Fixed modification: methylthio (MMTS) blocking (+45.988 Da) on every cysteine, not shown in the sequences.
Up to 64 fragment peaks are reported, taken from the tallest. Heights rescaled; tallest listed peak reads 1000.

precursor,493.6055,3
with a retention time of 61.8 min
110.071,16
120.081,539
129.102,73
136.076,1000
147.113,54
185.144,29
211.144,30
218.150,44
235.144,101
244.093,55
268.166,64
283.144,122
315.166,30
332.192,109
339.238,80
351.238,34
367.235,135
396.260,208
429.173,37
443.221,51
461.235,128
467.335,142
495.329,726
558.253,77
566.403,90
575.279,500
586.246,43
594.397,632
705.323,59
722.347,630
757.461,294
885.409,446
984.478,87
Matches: {"KGPLVVYFNENAK": "99%"}
Mods: none
Error: +1.2 ppm
Order not fixed by the main ion series: K1-L4
Fragment ions: immonium F = 120.08; y1-18 = 129.10; immonium Y = 136.08; y1 = 147.11; internal PL = 211.14; y2 = 218.15; internal NE = 244.09; internal GPL = 268.17; y3-17 = 315.17; y3 = 332.19; internal GPLV = 367.24; b4 = 396.26; internal NENA = 429.17; y4-18 = 443.22; y4 = 461.24; a5 = 467.34; b5 = 495.33; y5-17 = 558.25; a6 = 566.40; y5 = 575.28; b6 = 594.40; y6-17 = 705.32; y6 = 722.35; b7 = 757.46; y7 = 885.41; y8 = 984.48

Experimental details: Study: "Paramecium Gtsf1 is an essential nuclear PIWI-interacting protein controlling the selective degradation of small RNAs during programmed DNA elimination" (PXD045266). The sample was taken from Paramecium triaurelia. The sample: strain: 51; material: whole cells; time: about 1.5 h before onset of autogamy; extract: anti-FLAG immunoprecipitation. Proteolysis: trypsin. Instrument for these spectra: LTQ Orbitrap Elite.